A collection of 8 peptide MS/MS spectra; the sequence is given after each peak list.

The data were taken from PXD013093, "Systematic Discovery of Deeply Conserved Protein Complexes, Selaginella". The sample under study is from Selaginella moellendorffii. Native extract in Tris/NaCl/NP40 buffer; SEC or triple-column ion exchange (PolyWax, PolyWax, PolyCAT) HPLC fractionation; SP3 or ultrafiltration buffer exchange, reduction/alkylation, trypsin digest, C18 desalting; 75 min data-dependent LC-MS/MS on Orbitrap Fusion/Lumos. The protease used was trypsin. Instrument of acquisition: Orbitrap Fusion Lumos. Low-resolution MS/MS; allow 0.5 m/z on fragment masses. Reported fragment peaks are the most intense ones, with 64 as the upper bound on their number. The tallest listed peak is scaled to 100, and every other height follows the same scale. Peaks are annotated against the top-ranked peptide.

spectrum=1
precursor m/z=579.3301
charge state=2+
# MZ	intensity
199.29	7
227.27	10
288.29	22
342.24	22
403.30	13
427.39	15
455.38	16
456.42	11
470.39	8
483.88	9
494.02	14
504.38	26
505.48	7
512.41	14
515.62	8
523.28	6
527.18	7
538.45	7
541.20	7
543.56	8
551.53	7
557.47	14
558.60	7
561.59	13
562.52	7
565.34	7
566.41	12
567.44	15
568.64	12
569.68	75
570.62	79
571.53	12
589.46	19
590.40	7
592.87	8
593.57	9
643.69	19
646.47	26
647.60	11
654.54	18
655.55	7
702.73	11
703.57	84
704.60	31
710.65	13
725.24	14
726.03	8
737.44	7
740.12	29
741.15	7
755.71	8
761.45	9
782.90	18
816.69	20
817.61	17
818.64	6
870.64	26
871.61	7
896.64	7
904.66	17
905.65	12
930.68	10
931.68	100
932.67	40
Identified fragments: 288.29 is y2 +LR, 403.30 is y3 +D, 504.38 is y4 +T, 646.47 is y6 +AA, 703.57 is y7 +G, 816.69 is y8 +L, 931.68 is y9 +D, 227.27 is b2 +II, 342.24 is b3 +D, 455.38 is b4 +L, 512.41 is b5 +G, 654.54 is b7 +AA, 870.64 is b9 +TD, 737.44 is b8-H2O, 199.29 is a2, 427.39 is a4, 570.62 is prec-H2O(2+), 505.48 is y4 iso1, 647.60 is y6 iso1, 655.55 is b7 iso1, 704.60 is y7 iso1, 871.61 is b9 iso1, 932.67 is y9 iso1
Peptide matches:
- IIDLGAATDLR, probability 99%
Elemental formula: C50H88N14O17; Explained intensity: 54%; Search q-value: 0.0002; Observed mass: 1156.646 Da

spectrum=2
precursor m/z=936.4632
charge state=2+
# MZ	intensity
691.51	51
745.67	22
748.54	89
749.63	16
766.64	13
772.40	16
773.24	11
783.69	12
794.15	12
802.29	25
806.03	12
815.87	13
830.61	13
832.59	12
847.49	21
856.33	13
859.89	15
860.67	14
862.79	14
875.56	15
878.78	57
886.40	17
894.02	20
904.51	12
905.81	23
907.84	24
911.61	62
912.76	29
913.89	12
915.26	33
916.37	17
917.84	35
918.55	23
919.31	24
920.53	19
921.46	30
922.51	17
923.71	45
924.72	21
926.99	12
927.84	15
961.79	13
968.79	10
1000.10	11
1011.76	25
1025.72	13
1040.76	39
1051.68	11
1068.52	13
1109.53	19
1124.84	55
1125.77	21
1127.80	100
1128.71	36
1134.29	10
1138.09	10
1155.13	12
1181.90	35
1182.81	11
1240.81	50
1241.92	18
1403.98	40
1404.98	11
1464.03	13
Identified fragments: 691.51 is y6, 748.54 is y7 +G, 911.61 is y8 +Y, 1040.76 is y9 +E, 1127.80 is y10 +S, 1240.81 is y11 +I, 1403.98 is y12 +Y, 766.64 is y13(2+) +Q, 802.29 is y14(2+) +A, 745.67 is b7, 832.59 is b8 +S, 961.79 is b9 +E, 1124.84 is b10 +Y, 1181.90 is b11 +G, 1464.03 is b14 +PNA, 927.84 is prec-H2O(2+), 749.63 is y7 iso1, 912.76 is y8 iso1, 1125.77 is b10 iso1, 1128.71 is y10 iso1, 1182.81 is b11 iso1, 1241.92 is y11 iso1, 1404.98 is y12 iso1
Peptide matches:
- VAVAQYISEYGPNAFDK, probability 99%
Elemental formula: C86H126N20O27; Explained intensity: 51%; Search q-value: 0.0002; Observed mass: 1870.912 Da

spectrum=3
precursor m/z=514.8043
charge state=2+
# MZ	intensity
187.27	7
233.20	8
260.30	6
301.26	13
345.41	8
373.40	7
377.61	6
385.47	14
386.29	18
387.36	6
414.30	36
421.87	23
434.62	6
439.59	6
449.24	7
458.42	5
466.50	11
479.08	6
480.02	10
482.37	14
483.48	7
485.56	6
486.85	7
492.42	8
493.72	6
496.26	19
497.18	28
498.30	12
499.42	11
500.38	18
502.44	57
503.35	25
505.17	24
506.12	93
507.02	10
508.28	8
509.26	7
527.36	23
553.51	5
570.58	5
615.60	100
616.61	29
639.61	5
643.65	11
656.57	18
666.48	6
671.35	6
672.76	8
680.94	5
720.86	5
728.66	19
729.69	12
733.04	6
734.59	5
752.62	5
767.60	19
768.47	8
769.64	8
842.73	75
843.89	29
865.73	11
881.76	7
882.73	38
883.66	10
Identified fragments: 260.30 is y2 +LK, 373.40 is y3 +L, 502.44 is y4 +E, 615.60 is y5 +I, 728.66 is y6 +L, 842.73 is y7 +N, 421.87 is y7(2+), 187.27 is b2 +GE, 301.26 is b3 +N, 414.30 is b4 +L, 527.36 is b5 +I, 656.57 is b6 +E, 769.64 is b7 +L, 882.73 is b8 +L, 752.62 is b7-NH3, 506.12 is prec-H2O(2+), 503.35 is y4 iso1, 616.61 is y5 iso1, 843.89 is y7 iso1, 883.66 is b8 iso1
Peptide matches:
- GENLIELLK, probability 99%
Elemental formula: C46H81N11O15; Explained intensity: 60%; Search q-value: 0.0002; Observed mass: 1027.594 Da

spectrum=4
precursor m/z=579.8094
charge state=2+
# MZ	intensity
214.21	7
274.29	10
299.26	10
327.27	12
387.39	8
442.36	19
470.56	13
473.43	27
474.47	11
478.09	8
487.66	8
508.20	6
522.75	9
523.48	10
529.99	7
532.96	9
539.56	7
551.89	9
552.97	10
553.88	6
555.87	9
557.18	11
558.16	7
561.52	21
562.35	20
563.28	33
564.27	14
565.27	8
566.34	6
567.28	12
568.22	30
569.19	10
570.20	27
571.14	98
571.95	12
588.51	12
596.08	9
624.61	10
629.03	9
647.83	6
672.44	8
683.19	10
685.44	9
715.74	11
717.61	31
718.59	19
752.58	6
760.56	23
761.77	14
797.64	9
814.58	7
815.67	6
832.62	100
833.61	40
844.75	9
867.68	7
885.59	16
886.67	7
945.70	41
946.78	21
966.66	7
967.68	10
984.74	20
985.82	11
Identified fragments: 274.29 is y2 +VR, 387.39 is y3 +L, 588.51 is y5 +NS, 717.61 is y6 +E, 832.62 is y7 +D, 945.70 is y8 +I, 473.43 is y8(2+), 214.21 is b3 +GGV, 327.27 is b4 +I, 442.36 is b5 +D, 685.44 is b7 +EN, 885.59 is b9 +SL, 984.74 is b10 +V, 814.58 is y7-H2O, 867.68 is b9-H2O, 966.66 is b10-H2O, 967.68 is b10-NH3, 299.26 is a4, 571.14 is prec-H2O(2+), 718.59 is y6 iso1, 833.61 is y7 iso1, 886.67 is b9 iso1, 946.78 is y8 iso1, 985.82 is b10 iso1
Peptide matches:
- GGVIDENSLVR, probability 99%
Elemental formula: C48H83N15O18; Explained intensity: 54%; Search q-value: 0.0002; Observed mass: 1157.604 Da

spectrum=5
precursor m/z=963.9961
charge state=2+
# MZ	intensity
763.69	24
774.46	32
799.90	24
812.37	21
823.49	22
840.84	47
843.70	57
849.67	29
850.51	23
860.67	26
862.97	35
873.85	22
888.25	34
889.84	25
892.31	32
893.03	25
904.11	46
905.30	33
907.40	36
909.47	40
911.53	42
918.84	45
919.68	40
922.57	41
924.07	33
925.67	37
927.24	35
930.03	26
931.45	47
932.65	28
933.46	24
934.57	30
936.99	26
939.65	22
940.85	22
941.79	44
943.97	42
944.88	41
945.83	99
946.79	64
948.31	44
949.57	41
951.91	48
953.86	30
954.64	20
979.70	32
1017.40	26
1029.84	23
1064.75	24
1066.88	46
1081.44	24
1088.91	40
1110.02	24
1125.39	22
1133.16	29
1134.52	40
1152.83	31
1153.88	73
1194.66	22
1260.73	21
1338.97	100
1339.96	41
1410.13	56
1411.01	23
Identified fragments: 922.57 is y8, 979.70 is y9 +G, 1066.88 is y10 +S, 1153.88 is y11 +S, 1338.97 is y13 +GQ, 1410.13 is y14 +A, 843.70 is y16(2+) or b8-H2O, 1339.96 is y13 iso1, 1411.01 is y14 iso1
Peptide matches:
- LQYLAGQSSGYVESLSPK, probability 90%
Elemental formula: C86H135N21O29; Explained intensity: 20%; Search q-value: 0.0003; Observed mass: 1925.978 Da

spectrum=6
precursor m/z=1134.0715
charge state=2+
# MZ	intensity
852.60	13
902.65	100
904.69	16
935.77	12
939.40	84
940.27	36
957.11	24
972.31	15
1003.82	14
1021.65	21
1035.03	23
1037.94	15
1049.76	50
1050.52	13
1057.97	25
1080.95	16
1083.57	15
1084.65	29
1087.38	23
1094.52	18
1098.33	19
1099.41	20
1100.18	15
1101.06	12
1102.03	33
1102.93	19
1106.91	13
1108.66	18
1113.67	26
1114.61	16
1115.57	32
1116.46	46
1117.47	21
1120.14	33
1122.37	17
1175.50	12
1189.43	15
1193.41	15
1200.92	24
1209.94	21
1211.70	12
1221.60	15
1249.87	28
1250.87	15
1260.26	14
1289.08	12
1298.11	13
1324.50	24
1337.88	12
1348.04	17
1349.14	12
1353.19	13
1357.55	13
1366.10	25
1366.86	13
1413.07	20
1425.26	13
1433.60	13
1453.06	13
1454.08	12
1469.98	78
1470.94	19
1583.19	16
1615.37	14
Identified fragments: 902.65 is y9, 1049.76 is y10 +M(+15.99), 1249.87 is y12 +TV, 1469.98 is y14 +GY, 1200.92 is b12-H2O, 1348.04 is b13-H2O, 1250.87 is y12 iso1, 1349.14 is b13-H2O iso1, 1470.94 is y14 iso1
Peptide matches:
- SAVLNSIIGYTVM(+15.99)PTGENGATR, probability 90%
Elemental formula: C96H159N27O34S; Explained intensity: 24%; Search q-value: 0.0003; Observed mass: 2266.128 Da

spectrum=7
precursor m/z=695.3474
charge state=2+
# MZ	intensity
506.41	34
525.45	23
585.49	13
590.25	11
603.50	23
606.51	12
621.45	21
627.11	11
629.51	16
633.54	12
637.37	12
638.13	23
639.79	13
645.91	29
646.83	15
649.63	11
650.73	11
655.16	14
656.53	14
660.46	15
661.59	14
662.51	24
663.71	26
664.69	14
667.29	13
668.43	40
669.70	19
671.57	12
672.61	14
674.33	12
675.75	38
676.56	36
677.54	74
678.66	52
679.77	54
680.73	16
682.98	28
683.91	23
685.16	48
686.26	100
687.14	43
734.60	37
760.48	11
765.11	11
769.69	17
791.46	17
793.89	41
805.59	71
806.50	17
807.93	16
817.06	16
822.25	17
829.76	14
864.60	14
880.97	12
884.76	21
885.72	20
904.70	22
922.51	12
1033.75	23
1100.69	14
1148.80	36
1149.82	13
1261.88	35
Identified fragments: 506.41 is y4, 621.45 is y5 +D, 734.60 is y6 +L, 805.59 is y7 +A, 904.70 is y8 +V, 1033.75 is y9 +E, 1148.80 is y10 +D, 1261.88 is y11 +L, 585.49 is b5, 656.53 is b6 +A, 769.69 is b7 +L, 884.76 is b8 +D, 1100.69 is b10 +SE, 603.50 is y5-H2O, 686.26 is prec-H2O(2+), 806.50 is y7 iso1, 1149.82 is y10 iso1
Peptide matches:
- KLDEVALDSEDR, probability 99%
Elemental formula: C57H96N16O24; Explained intensity: 33%; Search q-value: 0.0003; Observed mass: 1388.680 Da

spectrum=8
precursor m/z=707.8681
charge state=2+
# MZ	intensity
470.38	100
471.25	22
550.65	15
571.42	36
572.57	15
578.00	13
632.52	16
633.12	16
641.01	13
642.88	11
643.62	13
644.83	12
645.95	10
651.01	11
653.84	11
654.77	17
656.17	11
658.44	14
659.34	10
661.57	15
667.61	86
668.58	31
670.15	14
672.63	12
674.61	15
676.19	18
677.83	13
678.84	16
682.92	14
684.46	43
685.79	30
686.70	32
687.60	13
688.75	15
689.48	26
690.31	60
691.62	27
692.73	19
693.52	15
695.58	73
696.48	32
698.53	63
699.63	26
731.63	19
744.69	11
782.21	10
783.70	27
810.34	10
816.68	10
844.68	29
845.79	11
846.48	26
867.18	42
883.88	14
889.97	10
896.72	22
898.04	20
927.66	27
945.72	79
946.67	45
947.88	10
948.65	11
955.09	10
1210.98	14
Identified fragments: 470.38 is y4, 571.42 is y5 +T, 684.46 is y6 +I, 783.70 is y7 +V, 896.72 is y8 +L, 1210.98 is y12, 632.52 is b7, 731.63 is b8 +V, 844.68 is b9 +I, 945.72 is b10 +T, 927.66 is b10-H2O, 698.53 is prec-H2O(2+), 471.25 is y4 iso1, 572.57 is y5 iso1, 845.79 is b9 iso1, 946.67 is b10 iso1
Peptide matches:
- GM(+15.99)AGGELVITPPEK, probability 90%
Elemental formula: C61H103N15O21S; Explained intensity: 37%; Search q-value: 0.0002; Observed mass: 1413.722 Da